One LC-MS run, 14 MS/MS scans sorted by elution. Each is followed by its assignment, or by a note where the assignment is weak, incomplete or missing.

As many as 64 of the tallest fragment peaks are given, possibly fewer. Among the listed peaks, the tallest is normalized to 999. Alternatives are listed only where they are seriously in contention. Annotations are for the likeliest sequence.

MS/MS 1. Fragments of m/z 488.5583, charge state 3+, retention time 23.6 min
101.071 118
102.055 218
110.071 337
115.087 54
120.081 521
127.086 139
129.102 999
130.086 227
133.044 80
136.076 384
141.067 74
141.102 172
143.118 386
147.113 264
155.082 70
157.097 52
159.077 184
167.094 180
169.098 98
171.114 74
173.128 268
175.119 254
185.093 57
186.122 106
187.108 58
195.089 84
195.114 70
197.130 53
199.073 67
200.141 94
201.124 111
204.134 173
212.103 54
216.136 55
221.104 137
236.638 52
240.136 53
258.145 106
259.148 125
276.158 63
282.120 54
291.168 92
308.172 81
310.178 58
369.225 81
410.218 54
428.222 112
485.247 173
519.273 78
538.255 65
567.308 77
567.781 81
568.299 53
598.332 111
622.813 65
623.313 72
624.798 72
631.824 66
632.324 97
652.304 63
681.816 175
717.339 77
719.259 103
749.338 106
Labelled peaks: 147.113 y1+; 428.222 y3+; 485.247 y4+; 598.332 y5+; 186.122 b2+; 719.259 b6+; 129.102 y1-H2O+; 130.086 y1-NH3+; 216.136 y2-H2O+; 410.218 y3-H2O+; 169.098 b2-NH3+; 102.055 immonium E; 110.071 immonium H; 120.081 immonium F; 133.044 immonium C(cam)
Top candidate: KGDEC[+57.0215]EFLGH[+57.0215]SK (0.65)
Precursor neutral mass: 1462.653 Da

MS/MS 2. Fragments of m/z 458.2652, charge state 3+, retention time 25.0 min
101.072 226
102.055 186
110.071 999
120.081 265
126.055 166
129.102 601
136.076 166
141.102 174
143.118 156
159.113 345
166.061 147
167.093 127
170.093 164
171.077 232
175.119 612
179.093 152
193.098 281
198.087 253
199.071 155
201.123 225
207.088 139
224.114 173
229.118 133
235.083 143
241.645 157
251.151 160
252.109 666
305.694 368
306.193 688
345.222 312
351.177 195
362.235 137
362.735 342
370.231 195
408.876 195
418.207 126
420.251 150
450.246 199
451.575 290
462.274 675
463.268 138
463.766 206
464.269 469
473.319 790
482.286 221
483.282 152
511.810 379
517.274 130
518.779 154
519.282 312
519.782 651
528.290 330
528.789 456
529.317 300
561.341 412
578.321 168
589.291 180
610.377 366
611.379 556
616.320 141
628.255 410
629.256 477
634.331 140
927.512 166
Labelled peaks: 175.119 y1+; 529.317 y4+; 370.231 y6++; 462.274 y8++; 511.810 y9++; 561.341 y10++; 252.109 b2+; 351.177 b3+; 450.246 b4+; 634.331 b6+; 616.320 b6-H2O+; 224.114 a2+; 110.071 immonium H
Top candidate: GH[+57.0215]VVPSPLPTRR (0.60); else [+57.0215]-GHVVPSPLPTRR (0.10)
Precursor neutral mass: 1371.774 Da

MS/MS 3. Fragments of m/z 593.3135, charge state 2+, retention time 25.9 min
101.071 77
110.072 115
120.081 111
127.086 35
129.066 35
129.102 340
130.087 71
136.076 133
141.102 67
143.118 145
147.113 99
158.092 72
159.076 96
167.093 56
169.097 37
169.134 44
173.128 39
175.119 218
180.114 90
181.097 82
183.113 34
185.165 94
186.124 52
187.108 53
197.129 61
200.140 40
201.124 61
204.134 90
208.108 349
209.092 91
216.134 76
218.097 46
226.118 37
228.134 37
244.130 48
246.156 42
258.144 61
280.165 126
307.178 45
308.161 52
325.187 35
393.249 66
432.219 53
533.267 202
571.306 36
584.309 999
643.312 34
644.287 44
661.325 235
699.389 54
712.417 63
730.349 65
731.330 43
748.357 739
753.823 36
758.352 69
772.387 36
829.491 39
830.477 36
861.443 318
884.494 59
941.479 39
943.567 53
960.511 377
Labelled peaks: 175.119 y1+; 246.156 y2+; 432.219 y3+; 533.267 y4+; 661.325 y5+; 748.357 y6+; 861.443 y7+; 960.511 y8+; 226.118 b2+; 325.187 b3+; 158.092 y1-NH3+; 643.312 y5-H2O+; 730.349 y6-H2O+; 731.330 y6-NH3+; 208.108 b2-H2O+; 209.092 b2-NH3+; 307.178 b3-H2O+; 308.161 b3-NH3+; 101.071 a1+; 584.309 prec-H2O++; 169.134 internal PV-CO; 173.128 internal LS-CO; 183.113 internal LS-H2O; 197.129 internal PV; 201.124 internal LS
Top candidate: QPVLSQTE[+57.0215]AR (0.90)
Calculated mass: 1184.6150 Da
Species: Equus caballus
Precursor neutral mass: 1184.612 Da

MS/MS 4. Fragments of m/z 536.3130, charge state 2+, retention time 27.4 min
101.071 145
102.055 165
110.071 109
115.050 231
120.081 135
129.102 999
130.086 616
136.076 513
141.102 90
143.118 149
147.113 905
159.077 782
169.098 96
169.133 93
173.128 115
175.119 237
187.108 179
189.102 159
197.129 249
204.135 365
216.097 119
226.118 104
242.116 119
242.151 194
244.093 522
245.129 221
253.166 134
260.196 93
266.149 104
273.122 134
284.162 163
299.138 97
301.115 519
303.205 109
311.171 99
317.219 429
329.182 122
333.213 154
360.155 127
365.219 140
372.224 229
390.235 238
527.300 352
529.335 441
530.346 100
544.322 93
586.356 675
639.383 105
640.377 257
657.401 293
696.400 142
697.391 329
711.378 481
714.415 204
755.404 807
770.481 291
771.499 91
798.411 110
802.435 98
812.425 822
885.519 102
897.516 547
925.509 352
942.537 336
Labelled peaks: 147.113 y1+; 260.196 y2+; 317.219 y3+; 802.435 y7+; 640.377 b5+; 755.404 b6+; 812.425 b7+; 925.509 b8+; 129.102 y1-H2O+; 130.086 y1-NH3+; 253.166 b2-NH3+; 897.516 a8+
Top candidate: LRAE[+57.0215]IDGLK (0.70)
Precursor neutral mass: 1070.611 Da

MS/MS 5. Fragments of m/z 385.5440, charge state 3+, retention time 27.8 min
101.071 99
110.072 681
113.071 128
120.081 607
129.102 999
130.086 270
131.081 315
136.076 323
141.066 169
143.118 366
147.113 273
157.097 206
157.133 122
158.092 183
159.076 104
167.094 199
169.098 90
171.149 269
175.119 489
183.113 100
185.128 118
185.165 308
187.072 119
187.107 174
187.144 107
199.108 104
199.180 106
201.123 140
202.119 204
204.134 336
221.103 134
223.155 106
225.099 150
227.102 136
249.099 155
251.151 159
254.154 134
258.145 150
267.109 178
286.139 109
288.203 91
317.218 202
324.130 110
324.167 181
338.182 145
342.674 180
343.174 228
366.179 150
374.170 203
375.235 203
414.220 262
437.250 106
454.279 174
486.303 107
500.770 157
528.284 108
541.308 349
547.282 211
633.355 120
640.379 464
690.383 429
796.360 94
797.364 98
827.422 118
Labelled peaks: 147.113 y1+; 204.134 y3++; 690.383 y5+; 414.220 y6++; 528.284 y8++; 129.102 y1-H2O+; 130.086 y1-NH3+; 171.149 a2+; 366.179 internal VEH; 110.072 immonium H; 120.081 immonium F
Top candidate: VVEHPE[+57.0215]FLK (0.45); else VVEHPEFLK[+57.0215] (0.05)
Precursor neutral mass: 1153.610 Da

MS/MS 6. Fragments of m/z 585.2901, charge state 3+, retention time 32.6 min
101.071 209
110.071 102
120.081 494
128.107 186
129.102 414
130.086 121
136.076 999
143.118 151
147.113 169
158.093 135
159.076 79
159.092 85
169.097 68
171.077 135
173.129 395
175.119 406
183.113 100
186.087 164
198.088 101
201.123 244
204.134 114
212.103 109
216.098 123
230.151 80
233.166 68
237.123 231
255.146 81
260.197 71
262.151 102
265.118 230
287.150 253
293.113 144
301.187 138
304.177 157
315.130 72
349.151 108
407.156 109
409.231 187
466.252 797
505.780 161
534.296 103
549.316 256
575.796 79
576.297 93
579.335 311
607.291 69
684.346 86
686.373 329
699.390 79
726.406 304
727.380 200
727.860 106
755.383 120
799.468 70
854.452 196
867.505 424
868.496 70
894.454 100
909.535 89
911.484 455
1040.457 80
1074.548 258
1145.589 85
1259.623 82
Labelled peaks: 175.119 y1+; 409.231 y3+; 466.252 y4+; 579.335 y5+; 726.406 y6+; 911.484 y8+; 1074.548 y9+; 1145.589 y10+; 1259.623 y11+; 201.123 b2+; 158.093 y1-NH3+; 894.454 y8-NH3+; 183.113 b2-H2O+; 173.129 a2+; 186.087 internal NA; 237.123 internal TY-CO; 265.118 internal TY; 293.113 internal YE; 315.130 internal ENA; 349.151 internal NAY; 407.156 internal YEN; 101.071 immonium Q; 110.071 immonium H; 120.081 immonium F; 136.076 immonium Y
Top candidate: VTYENAYGQFIGPHR at M+2 (0.99)
Calculated mass: 1750.8427 Da
Precursor neutral mass: 1752.848 Da (M+2 peak)

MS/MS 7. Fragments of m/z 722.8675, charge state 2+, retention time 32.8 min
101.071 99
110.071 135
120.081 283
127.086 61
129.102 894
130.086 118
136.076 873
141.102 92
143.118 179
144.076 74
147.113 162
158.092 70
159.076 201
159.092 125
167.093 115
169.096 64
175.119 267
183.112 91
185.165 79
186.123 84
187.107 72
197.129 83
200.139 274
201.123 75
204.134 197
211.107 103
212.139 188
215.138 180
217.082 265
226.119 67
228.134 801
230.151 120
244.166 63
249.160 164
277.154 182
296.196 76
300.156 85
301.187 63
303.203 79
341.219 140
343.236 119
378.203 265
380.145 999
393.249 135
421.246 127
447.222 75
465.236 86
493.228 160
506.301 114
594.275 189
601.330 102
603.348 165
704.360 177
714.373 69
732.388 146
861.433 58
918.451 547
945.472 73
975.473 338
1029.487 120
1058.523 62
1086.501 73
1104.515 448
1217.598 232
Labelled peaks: 175.119 y1+; 603.348 y5+; 732.388 y6+; 861.433 y7+; 918.451 y8+; 1104.515 y9+; 1217.598 y10+; 228.134 b2+; 341.219 b3+; 158.092 y1-NH3+; 714.373 y6-H2O+; 1086.501 y9-H2O+; 211.107 b2-NH3+; 200.139 a2+
Top candidate: INIE[+57.0215]GEESEVIR (0.65); else INIEGE[+57.0215]ESEVIR (0.05)
Precursor neutral mass: 1443.720 Da

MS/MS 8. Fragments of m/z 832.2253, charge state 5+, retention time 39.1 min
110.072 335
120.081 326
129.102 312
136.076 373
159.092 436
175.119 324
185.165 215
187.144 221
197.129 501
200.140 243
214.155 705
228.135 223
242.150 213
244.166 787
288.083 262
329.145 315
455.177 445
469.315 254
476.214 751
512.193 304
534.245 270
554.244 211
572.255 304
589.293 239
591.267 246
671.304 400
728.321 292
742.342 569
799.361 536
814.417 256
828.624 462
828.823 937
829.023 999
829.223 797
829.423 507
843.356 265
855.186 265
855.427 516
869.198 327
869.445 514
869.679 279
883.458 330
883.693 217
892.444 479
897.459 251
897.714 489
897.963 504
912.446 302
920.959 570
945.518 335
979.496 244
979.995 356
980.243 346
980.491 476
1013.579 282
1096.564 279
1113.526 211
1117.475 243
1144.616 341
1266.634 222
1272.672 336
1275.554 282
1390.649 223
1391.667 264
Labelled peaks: 175.119 y1+; 534.245 y4+; 671.304 y5+; 742.342 y6+; 855.427 y7+; 920.959 y15++; 1096.564 y28+++; 242.150 b2+; 912.446 y15-NH3++; 980.491 y16-H2O++; 455.177 b4-NH3+; 554.244 b5-NH3+; 214.155 a2+; 828.624 prec-H2O^5; 828.823 prec-NH3^5; 110.072 immonium H; 136.076 immonium Y; 829.023 prec-NH3^5 13C; 829.223 prec-NH3^5 13C2; 829.423 prec-NH3^5 13C3
Top candidate: QIDDVLSVASVRPAVLQVEC[+57.0215]HPYLAQNE[+57.0215]LIAHC[+57.0215]QAR (0.15); else QIDDVLSVASVRPAVLQVEC[+57.0215]H[+57.0215]PYLAQNELIAHC[+57.0215]QAR (0.10); else QIDDVLSVASVRPAVLQVE[+57.0215]C[+57.0215]HPYLAQNELIAHC[+57.0215]QAR (0.05)
Precursor neutral mass: 4156.090 Da

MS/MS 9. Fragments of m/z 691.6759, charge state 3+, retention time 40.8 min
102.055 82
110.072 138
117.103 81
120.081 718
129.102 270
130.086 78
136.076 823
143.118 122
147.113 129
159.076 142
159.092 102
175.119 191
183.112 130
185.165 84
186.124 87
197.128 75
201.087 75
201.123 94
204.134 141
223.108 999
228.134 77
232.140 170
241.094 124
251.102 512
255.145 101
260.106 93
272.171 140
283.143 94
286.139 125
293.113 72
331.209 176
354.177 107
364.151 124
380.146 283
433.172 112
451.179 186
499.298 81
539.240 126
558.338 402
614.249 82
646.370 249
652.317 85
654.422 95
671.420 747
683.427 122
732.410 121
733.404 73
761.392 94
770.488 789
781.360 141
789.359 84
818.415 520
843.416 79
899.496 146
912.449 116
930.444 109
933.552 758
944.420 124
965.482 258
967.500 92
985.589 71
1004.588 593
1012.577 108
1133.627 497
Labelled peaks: 147.113 y1+; 204.134 y2+; 260.106 b2+; 129.102 y1-H2O+; 130.086 y1-NH3+; 186.124 y2-H2O+; 201.123 y4-NH3++; 102.055 immonium E; 110.072 immonium H
Top candidate: VC[+57.0215]IDSEHSVDTLLE[+57.0215]TLGK (0.05); else VC[+57.0215]IDSEH[+57.0215]SVDTLLETLGK (0.05); else VC[+57.0215]IDSEHSVD[+57.0215]TLLETLGK (0.05); else [+57.0215]-VC[+57.0215]IDSEHSVDTLLETLGK (0.05)
Precursor neutral mass: 2072.006 Da

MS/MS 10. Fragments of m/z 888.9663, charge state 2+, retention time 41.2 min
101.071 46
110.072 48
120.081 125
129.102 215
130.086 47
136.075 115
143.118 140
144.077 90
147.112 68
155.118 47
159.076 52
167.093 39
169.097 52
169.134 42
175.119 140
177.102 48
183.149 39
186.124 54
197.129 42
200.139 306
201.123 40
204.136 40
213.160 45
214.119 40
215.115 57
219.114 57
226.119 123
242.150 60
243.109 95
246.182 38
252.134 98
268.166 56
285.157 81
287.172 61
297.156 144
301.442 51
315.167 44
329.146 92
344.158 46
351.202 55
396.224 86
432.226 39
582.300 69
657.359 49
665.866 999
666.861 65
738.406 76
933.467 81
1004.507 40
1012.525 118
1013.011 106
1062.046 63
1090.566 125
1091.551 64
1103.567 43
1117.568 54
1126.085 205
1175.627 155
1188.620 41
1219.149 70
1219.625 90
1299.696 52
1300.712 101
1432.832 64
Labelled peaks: 175.119 y1+; 582.300 y4+; 738.406 y5+; 665.866 y11++; 219.114 b2+; 657.359 b6+; 933.467 y7-NH3+; 1103.567 y9-NH3+; 268.166 internal PLG; 120.081 immonium F; 136.075 immonium Y
Top candidate: AFIDPLGLPDRPFYR (0.25); else VAPGAALSD[+57.0215]LSPAPSGPGR (0.20)
Precursor neutral mass: 1775.918 Da

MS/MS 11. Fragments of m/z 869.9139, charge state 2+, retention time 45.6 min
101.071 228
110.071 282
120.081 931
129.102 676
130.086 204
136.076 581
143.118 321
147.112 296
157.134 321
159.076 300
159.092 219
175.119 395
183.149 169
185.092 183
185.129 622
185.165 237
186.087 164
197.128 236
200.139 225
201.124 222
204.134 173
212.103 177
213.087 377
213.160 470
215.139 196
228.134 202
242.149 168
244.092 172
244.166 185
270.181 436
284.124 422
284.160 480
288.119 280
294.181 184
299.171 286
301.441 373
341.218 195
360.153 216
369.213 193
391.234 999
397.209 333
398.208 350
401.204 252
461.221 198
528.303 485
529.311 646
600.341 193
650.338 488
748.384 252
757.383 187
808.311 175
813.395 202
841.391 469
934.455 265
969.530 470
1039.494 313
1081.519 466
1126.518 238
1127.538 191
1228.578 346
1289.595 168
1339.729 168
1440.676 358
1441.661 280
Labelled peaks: 147.112 y1+; 294.181 y2+; 391.234 y3+; 748.384 y6+; 934.455 y7+; 1081.519 y8+; 1228.578 y9+; 1440.676 y11+; 185.129 b2+; 299.171 b3+; 129.102 y1-H2O+; 130.086 y1-NH3+; 157.134 a2+; 360.153 internal PDF; 808.311 internal PDFFE[+57.0215]D; 120.081 immonium F
Top candidate: IANPDFFE[+57.0215]DLEPFK (0.65)
Precursor neutral mass: 1737.813 Da

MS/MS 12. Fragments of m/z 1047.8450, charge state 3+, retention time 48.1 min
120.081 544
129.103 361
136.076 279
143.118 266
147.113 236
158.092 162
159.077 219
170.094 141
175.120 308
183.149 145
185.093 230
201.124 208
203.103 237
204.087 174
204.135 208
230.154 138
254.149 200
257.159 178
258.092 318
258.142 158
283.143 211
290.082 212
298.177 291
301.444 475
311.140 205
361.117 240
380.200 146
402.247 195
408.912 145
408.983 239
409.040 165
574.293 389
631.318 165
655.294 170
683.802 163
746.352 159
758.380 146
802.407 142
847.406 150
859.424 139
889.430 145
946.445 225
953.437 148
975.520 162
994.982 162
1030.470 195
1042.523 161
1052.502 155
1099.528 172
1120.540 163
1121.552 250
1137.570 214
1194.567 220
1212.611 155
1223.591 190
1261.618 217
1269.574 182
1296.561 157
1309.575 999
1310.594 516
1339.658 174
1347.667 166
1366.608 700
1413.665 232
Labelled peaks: 175.120 y1+; 402.247 y3+; 574.293 y5+; 802.407 y7+; 889.430 y8+; 1052.502 y9+; 1309.575 y11+; 655.294 y11++; 1413.665 y24++; 203.103 b2+; 158.092 y1-NH3+; 185.093 b2-H2O+; 298.177 b3-H2O+; 1194.567 b10-H2O+; 120.081 immonium F; 136.076 immonium Y
Top candidate: TTISFALE[+57.0215]EYLVSHAIPC[+57.0215]YSLDGDNIR (0.10); else TTISFALEE[+57.0215]YLVSHAIPC[+57.0215]YSLDGDNIR (0.10); else TTISFALEEYLVSH[+57.0215]AIPC[+57.0215]YSLDGDNIR (0.05); else TTISFALEEYLVSHAIPC[+57.0215]YSLD[+57.0215]GDNIR (0.05)
Precursor neutral mass: 3140.513 Da

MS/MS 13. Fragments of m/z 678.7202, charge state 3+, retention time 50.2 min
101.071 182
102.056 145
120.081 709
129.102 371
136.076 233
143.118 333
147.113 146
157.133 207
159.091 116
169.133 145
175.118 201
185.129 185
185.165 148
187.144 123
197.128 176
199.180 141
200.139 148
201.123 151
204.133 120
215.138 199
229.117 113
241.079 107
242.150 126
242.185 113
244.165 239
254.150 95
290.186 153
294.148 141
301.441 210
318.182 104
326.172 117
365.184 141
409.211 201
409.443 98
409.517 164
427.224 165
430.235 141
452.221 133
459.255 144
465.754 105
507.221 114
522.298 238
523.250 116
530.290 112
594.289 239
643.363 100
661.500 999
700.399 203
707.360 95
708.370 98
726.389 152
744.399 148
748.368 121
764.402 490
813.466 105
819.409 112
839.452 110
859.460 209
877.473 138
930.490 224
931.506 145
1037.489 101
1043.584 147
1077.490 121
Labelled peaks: 147.113 y1+; 294.148 y2+; 365.184 y3+; 452.221 y4+; 523.250 y5+; 594.289 y6+; 764.402 y8+; 877.473 y9+; 185.129 b2+; 859.460 b9+; 930.490 b10+; 1043.584 b11+; 129.102 y1-H2O+; 459.255 y5-CH4SO+; 530.290 y6-CH4SO+; 700.399 y8-CH4SO+; 430.235 y9-H2O++; 157.133 a2+; 242.150 internal VAA; 101.071 immonium Q; 120.081 immonium F
Top candidate: IAAQGFTVAAILLGLAASAM[+15.9949]K at M+1 (0.99)
Calculated mass: 2032.1391 Da
Species: Equus caballus
Precursor neutral mass: 2033.139 Da (M+1 peak)

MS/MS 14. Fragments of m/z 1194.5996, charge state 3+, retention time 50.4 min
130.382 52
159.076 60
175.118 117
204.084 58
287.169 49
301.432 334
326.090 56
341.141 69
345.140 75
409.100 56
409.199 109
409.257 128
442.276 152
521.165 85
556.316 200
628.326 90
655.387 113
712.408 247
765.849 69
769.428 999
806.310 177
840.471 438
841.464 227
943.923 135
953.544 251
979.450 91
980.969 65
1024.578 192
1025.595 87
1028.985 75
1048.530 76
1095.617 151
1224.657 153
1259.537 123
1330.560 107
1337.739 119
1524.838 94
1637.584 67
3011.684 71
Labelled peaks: 175.118 y1+; 442.276 y4+; 556.316 y5+; 655.387 y6+; 712.408 y7+; 769.428 y8+; 840.471 y9+; 953.544 y10+; 1024.578 y11+; 1095.617 y12+; 1224.657 y13+; 1337.739 y14+; 806.310 b7+; 1259.537 b11+; 1330.560 b12+; 341.141 internal DPQ; 345.140 internal TDQ
Top candidate: WVC[+57.0215]TSGDPQDLAVTDQLAVSVLEAAIAGGVNPAVR at M+2 (0.80); else WVC[+57.0215]TSGDPQDLAVTDQ[+0.9840]LAVSVLEAAIAGGVNPAVR at M+1 (0.05)
Species: Equus caballus
Precursor neutral mass: 3580.777 Da (M+2 peak)

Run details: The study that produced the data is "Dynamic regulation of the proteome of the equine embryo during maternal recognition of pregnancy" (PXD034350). The sample was obtained from Equus caballus. Experimental condition: material: embryo (conceptus). The digesting enzyme was trypsin. The spectra come from Q Exactive HF, and fragmentation was by HCD.